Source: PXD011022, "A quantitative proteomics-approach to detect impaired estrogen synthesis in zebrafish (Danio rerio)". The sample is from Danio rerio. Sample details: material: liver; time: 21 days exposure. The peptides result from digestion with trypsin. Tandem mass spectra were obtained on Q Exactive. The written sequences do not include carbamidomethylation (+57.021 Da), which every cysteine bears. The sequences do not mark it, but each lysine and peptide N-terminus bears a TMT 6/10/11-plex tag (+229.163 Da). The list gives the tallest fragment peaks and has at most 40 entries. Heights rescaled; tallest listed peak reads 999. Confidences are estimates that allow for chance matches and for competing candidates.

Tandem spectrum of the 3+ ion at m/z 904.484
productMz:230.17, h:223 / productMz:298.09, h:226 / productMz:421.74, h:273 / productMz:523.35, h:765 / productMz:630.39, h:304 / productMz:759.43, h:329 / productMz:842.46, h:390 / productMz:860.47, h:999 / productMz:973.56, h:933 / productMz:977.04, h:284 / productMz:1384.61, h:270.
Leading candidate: LMGVETIIVTNASGGLCQDFK (90%)
Elemental formula: C113[13C]8H201N27[15N]2O36S2
Theoretical neutral mass: 2710.4440 Da
Intensity explained: 79%
Backbone bonds with an ion: 5 of 20
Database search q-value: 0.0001
Peak identities: 523.35 is y2 +FK, 630.39 is b4, 759.43 is b5 +E, 860.47 is b6 +T, 973.56 is b7 +I, 842.46 is b6-H2O, 230.17 is whole tag